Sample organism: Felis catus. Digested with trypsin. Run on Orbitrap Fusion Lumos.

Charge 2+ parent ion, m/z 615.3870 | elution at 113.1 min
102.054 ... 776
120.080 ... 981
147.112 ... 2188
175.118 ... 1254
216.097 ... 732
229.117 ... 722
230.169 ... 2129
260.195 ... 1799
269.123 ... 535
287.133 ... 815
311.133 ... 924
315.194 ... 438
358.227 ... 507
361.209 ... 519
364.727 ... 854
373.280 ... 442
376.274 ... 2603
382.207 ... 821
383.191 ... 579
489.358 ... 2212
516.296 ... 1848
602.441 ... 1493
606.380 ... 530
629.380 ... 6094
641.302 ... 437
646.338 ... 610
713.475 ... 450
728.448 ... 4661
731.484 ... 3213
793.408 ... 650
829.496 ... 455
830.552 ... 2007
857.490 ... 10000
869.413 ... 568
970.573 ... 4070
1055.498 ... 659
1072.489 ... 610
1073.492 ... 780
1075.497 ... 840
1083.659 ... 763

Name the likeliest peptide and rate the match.
1. QSALVELLK[+229.1629] 99%

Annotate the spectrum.
376.274 = y1, 489.358 = y2, 602.441 = y3, 731.484 = y4, 830.552 = y5, 216.097 = b2, 287.133 = b3, 713.475 = y4-H2O, 269.123 = b3-H2O, 382.207 = b4-H2O, 383.191 = b4-NH3, 606.380 = prec-H2O²⁺, 102.054 = Imm-E, 230.169 = whole tag